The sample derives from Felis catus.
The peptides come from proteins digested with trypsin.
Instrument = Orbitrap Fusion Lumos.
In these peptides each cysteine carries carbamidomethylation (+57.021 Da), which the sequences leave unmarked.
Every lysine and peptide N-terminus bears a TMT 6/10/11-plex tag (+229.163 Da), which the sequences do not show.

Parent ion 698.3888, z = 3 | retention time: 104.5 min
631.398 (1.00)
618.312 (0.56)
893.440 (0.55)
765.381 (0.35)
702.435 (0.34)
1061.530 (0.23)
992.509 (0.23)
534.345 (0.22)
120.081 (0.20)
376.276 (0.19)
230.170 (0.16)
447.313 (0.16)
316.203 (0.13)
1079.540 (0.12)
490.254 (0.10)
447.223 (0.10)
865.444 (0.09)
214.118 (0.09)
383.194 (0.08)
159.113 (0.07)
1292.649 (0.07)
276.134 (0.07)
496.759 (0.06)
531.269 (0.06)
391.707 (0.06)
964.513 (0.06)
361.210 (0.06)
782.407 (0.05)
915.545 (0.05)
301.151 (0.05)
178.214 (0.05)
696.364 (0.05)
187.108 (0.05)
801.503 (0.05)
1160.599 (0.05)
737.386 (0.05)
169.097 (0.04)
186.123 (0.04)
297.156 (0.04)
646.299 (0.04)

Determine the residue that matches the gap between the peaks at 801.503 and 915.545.
Spacing 114.042 -> asparagine (N), residue mass 114.043.

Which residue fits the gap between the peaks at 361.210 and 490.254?
A residue mass of 129.043, that of glutamate (E), matches the observed gap of 129.044.

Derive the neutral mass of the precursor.
Mass (neutral) 2092.145 Da, computed as (m/z − 1.00728) × 3.

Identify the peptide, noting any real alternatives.
MEQFQVSVNVAPSAK - firm, 99%

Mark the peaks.
120.081 immonium F, 159.113 internal VS-CO, 169.097 internal AP, 186.123 internal VN-CO, 187.108 internal VS, 214.118 internal VN, 230.170 intact tag, 276.134 internal QF, 301.151 internal SVN, 316.203 y4^2+, 361.210 b1, 376.276 y1, 447.313 y2, 490.254 b2, 534.345 y3, 618.312 b3, 631.398 y4, 702.435 y5, 737.386 a4, 765.381 b4, 801.503 y6, 865.444 a5, 893.440 b5, 915.545 y7, 964.513 a6, 992.509 b6, 1061.530 b7-H2O, 1079.540 b7, 1160.599 b8-H2O, 1292.649 b9